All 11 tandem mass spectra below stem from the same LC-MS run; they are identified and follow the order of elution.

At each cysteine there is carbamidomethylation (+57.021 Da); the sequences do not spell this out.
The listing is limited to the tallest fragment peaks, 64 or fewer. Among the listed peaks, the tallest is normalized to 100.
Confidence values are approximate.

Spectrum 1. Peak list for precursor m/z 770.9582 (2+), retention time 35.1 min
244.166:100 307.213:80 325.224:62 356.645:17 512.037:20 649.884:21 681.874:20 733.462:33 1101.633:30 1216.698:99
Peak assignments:
  244.17 y2
  307.21 b3-H2O
  325.22 b3
  733.46 y7
  1101.63 b10
  1216.70 y11
Suggested sequence: KPVPEEKPPVPVPK
ID confidence: probable, 90%
Alternative assignments: none found
Chemical formula: C73H121N17O19 | Stretches of unproven order: K1-V3, P4-K7, P8-V10, P11-V12, P13-K14

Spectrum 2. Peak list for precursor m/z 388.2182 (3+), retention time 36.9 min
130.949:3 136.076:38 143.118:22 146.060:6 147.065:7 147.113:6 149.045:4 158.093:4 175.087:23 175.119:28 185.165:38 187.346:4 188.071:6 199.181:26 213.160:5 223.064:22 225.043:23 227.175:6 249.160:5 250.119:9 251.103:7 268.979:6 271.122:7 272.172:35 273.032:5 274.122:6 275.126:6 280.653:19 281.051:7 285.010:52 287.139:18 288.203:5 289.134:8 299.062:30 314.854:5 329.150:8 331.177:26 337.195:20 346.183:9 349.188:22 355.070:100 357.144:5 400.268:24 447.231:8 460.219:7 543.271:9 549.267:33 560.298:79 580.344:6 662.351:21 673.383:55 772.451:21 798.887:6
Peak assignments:
  136.08 imm. Y
  158.09 y1-NH3
  175.12 y1
  250.12 a2
  272.17 y2
  280.65 y4(2+)
  337.20 y5(2+)
  400.27 y3
  543.27 y4-NH3
  560.30 y4
  673.38 y5
  772.45 y6
Suggested sequence: NYLVICKPR
ID confidence: confident, 99%
Alternative assignments: none found
Chemical formula: C52H87N15O13S | Stretches of unproven order: N1-L3

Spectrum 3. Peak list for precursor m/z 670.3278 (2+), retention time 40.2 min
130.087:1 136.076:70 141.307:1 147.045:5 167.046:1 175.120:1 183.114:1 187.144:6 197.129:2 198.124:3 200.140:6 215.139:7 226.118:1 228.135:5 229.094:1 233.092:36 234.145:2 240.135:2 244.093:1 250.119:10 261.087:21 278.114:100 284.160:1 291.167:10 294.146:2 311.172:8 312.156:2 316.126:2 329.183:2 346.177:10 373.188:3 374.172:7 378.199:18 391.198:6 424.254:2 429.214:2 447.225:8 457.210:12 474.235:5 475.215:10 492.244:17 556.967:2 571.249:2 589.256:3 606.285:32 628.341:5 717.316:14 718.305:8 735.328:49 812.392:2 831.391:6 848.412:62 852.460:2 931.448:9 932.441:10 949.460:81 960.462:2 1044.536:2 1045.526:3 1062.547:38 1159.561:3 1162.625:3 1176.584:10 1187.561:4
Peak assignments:
  130.09 y1-NH3
  136.08 imm. Y
  187.14 internal LT-CO
  197.13 internal LT-H2O
  200.14 internal NL-CO
  215.14 internal LT
  228.14 internal NL
  229.09 internal NN
  234.15 y2
  244.09 internal EN
  250.12 a2
  261.09 b2-NH3
  278.11 b2
  291.17 y3
  311.17 internal NLT-H2O
  316.13 internal NNS
  329.18 internal NLT
  373.19 b3-H2O
  374.17 b3-NH3
  378.20 y4
  391.20 b3
  474.24 b4-H2O
  475.22 b4-NH3
  492.24 b4
  589.26 y6-NH3
  606.29 y6
  717.32 y7-H2O
  718.31 y7-NH3
  735.33 y7
  831.39 b7-NH3
  848.41 b7
  931.45 y9-H2O
  932.44 y9-NH3
  949.46 y9
  1044.54 y10-H2O
  1045.53 y10-NH3
  1062.55 y10
  1159.56 y11-NH3
  1176.58 y11
Suggested sequence: YNLTLENNSGSK
ID confidence: confident, 99%
Alternative assignments: none found
Chemical formula: C56H90N16O22 | Stretches of unproven order: S11-K12

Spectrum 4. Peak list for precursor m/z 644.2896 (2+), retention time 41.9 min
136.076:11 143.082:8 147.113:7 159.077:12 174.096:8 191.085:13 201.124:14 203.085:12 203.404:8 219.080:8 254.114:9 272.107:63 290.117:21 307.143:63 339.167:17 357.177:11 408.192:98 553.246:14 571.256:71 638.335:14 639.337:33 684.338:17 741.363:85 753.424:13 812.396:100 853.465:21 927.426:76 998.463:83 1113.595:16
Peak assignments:
  136.08 imm. Y
  147.11 y1
  159.08 b2
  191.09 internal SM-CO
  203.09 internal MA
  219.08 internal SM
  272.11 b3-H2O
  290.12 b3
  307.14 y2
  357.18 internal DAGL
  408.19 y3
  553.25 y4-H2O
  571.26 y4
  684.34 y5
  741.36 y6
  812.40 y7
  927.43 y8
  998.46 y9
Suggested sequence: ASMADAGLYTCK
ID confidence: confident, 99%
Alternative assignments: none found
Chemical formula: C53H86N14O19S2 | Stretches of unproven order: A1-S2

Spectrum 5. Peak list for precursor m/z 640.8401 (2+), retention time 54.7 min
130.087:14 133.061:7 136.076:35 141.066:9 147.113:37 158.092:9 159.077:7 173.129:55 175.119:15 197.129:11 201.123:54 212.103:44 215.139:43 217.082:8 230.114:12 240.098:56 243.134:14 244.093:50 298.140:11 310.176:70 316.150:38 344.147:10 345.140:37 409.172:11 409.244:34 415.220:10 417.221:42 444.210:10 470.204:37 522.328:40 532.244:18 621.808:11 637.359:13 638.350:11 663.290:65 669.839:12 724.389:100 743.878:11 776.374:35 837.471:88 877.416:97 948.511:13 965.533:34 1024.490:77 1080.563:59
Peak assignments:
  130.09 y1-NH3
  136.08 imm. Y
  147.11 y1
  173.13 a2
  201.12 b2
  217.08 internal TD
  244.09 internal DQ
  298.14 b3-H2O
  310.18 y2
  316.15 b3
  345.14 internal TDQ
  409.24 y3
  415.22 internal SDIV
  444.21 b4
  522.33 y4
  637.36 y5
  724.39 y6
  837.47 y7
  948.51 y8-NH3
  965.53 y8
  1080.56 y9
Suggested sequence: VTDQISDIVYK
ID confidence: confident, 99%
Alternative assignments: none found
Chemical formula: C57H93N13O20 | Stretches of unproven order: V1-T2

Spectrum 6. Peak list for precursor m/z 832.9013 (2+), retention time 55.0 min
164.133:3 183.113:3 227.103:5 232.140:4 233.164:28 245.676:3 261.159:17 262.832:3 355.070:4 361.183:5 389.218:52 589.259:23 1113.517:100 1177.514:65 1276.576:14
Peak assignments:
  227.10 internal PE
  232.14 y2
  233.16 a2
  261.16 b2
  361.18 y3
  389.22 b3
  589.26 y10(2+)
  1113.52 y10-CH4SO
  1177.51 y10
  1276.58 y11
Suggested sequence: FIQVPENM[+15.9949]SIEEGR
ID confidence: probable, 90%
Alternative assignments: none found
Chemical formula: C71H113N19O25S | Stretches of unproven order: F1-I2, P5-E11, G13-R14

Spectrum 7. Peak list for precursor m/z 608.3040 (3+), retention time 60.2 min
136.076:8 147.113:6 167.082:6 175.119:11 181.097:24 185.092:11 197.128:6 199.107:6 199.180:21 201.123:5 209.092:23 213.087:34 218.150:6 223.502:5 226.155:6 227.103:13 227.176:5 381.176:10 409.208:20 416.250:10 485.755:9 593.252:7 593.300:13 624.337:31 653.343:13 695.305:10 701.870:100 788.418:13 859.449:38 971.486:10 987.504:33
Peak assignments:
  147.11 y1
  181.10 a2
  201.12 y2-NH3
  209.09 b2
  218.15 y2
  409.21 internal DPPV
  416.25 y4
  653.34 y12(2+)
  701.87 y13(2+)
Suggested sequence: [-17.0265]-QPPDPPVDVEVHNPTAK
ID confidence: probable, 90%
Alternative assignments: none found
Chemical formula: C81H123N21O27 | Stretches of unproven order: Q1-P2, P3-D4, P6-N13, P14-T15

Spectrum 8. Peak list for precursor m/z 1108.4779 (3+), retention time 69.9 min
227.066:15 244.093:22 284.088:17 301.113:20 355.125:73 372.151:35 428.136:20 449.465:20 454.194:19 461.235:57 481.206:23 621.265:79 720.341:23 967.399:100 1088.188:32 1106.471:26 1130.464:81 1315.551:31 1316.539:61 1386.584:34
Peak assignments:
  227.07 b2-NH3
  244.09 b2
  284.09 b3-NH3
  301.11 b3
  355.13 b4-NH3
  372.15 b4
  454.19 b5-NH3
  461.24 y4
  481.21 internal HDLD
  621.27 y5
  720.34 y6
  967.40 y8
  1130.46 y9
  1315.55 y11
  1386.58 y12
Suggested sequence: QDGAVCELQIHDLDVEDAGQYSCVCGQEK
ID confidence: probable, 90%
Alternative assignments: none found
Chemical formula: C135H211N39O53S3 | Stretches of unproven order: Q1-D2, V5-D17, G19-Q20, S22-C23, G26-K29

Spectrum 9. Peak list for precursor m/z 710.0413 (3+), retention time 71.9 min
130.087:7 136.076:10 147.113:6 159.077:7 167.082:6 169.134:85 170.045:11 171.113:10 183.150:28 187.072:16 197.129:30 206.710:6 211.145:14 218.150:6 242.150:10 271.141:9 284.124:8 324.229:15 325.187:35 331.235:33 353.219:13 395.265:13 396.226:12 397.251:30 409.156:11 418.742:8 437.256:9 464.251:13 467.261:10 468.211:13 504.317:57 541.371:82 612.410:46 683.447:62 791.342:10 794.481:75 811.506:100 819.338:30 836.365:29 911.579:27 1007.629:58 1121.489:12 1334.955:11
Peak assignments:
  130.09 y1-NH3
  136.08 imm. Y
  147.11 y1
  159.08 internal GE-CO
  169.13 internal PV-CO
  171.11 b2
  183.15 internal PI-CO
  187.07 internal GE
  197.13 internal PV
  211.15 internal PI
  218.15 y2
  242.15 b3
  271.14 internal QAA
  284.12 internal GEP
  324.23 internal PII
  325.19 internal PVQ
  331.24 y3
  353.22 internal AAPI
  395.27 internal APII
  396.23 internal PVQA
  409.16 internal NMY
  467.26 internal PVQAA
  468.21 b5-NH3
  504.32 y10(2+)
  541.37 y5
  612.41 y6
  683.45 y7
  794.48 y8-NH3
  811.51 y8
  819.34 b8-NH3
  836.37 b8
  1007.63 y10
  1121.49 b11
Suggested sequence: VAAENMYGVGEPVQAAPIIAK
ID confidence: confident, 99%
Alternative assignments: none found
Chemical formula: C95H154N24O29S | Stretches of unproven order: V1-A2, E4-G8, V9-E11, P12-V13, P17-I18

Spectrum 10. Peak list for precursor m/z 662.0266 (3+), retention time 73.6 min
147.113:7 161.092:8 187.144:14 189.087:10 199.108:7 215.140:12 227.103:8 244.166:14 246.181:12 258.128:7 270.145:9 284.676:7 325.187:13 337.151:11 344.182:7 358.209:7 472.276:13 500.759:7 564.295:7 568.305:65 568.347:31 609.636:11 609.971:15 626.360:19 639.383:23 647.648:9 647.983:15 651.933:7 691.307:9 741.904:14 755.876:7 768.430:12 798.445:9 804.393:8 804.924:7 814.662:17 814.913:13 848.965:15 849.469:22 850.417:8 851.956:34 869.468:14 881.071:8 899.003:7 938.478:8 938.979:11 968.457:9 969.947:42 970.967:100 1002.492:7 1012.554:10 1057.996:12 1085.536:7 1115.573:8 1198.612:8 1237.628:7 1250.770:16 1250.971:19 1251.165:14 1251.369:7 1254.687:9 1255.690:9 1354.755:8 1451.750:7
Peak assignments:
  147.11 y1
  161.09 a2
  189.09 b2
  246.18 y2
  270.15 b3-H2O
  472.28 y4
  741.90 y12(2+)
  798.45 y13(2+)
  848.97 y14(2+)
  849.47 y14(2+) iso1
  1012.55 y8
  1254.69 y10
  1255.69 y10 iso1
Suggested sequence: TSVTLEVELTRPWPEVK
ID confidence: probable, 90%
Alternative assignments: none found
Chemical formula: C90H146N22O28 | Stretches of unproven order: T1-S2, E6-V7, E8-L9, T10-W13, P14-E15

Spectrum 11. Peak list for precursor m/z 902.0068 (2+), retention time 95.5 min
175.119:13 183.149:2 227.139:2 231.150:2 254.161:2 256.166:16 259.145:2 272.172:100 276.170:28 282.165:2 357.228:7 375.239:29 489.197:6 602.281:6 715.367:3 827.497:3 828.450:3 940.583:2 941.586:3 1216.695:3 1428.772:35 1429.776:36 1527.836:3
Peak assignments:
  175.12 y1
  254.16 y2-H2O
  259.15 b2-NH3
  272.17 y2
  276.17 b2
  357.23 b3-H2O
  375.24 b3
  489.20 internal PDFE
  602.28 internal PDFEL
  715.37 internal PDFELL
  827.50 y7
  940.58 y8
  941.59 y8 iso1
  1216.70 y10
  1428.77 y12
  1429.78 y12 iso1
  1527.84 y13
Suggested sequence: FKVPDFELLLLTDPR
ID confidence: confident, 99%
Alternative assignments: none found
Chemical formula: C86H135N19O23 | Stretches of unproven order: F1-K2, P4-D5, F6-E7, L9-D13

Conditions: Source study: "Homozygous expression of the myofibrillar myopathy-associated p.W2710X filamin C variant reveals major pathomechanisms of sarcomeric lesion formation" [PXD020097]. Organism: Mus musculus. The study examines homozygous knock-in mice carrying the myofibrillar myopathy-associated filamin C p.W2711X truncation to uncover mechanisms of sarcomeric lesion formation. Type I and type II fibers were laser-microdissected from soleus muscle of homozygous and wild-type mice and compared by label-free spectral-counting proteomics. Sample details: material: soleus muscle fiber sarcoplasm, laser-microdissected; extract: tryptic digest. The enzyme used for digestion was trypsin. The spectra were recorded on Q Exactive.